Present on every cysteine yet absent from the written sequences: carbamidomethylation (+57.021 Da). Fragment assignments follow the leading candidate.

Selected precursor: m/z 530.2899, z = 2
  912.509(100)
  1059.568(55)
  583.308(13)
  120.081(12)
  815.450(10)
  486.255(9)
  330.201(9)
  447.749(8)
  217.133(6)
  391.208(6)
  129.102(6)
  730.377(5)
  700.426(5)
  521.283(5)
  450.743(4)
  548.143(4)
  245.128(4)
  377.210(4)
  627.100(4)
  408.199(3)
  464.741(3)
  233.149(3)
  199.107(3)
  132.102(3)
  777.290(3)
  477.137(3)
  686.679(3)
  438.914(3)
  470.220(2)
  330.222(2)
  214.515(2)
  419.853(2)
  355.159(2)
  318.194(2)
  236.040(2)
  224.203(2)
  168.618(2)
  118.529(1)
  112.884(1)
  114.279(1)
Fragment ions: 120.081 -> imm F, 132.102 -> y1, 199.107 -> internal-PT, 217.133 -> a2, 233.149 -> y2, 245.128 -> b2, 330.201 -> y3, 447.749 -> y8-H2O 2+, 464.741 -> b8 2+, 486.255 -> internal-DEKI, 521.283 -> parent-H2O 2+, 583.308 -> internal-PDEKI, 700.426 -> y6, 730.377 -> b6, 815.450 -> y7, 912.509 -> y8, 1059.568 -> parent
Candidate: FPDEKIPTL
Confidence: 0.99
Monoisotopic mass: 1058.5648 Da | Error: +0.4 ppm | Matched intensity: 79% | Bond coverage: 6 of 8 | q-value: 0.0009 | From protein: Glycerophosphodiester phosphodiesterase 1 (GDE1, Q9NZC3) | Location: 149-157 | Neutral mass: 1058.565 Da | Order taken from the database: E4-I6

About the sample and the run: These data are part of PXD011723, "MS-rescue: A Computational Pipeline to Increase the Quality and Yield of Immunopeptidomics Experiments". Origin (species): Homo sapiens. A protease was not used on the sample before the peptides were measured. Instrument | Orbitrap Fusion Lumos.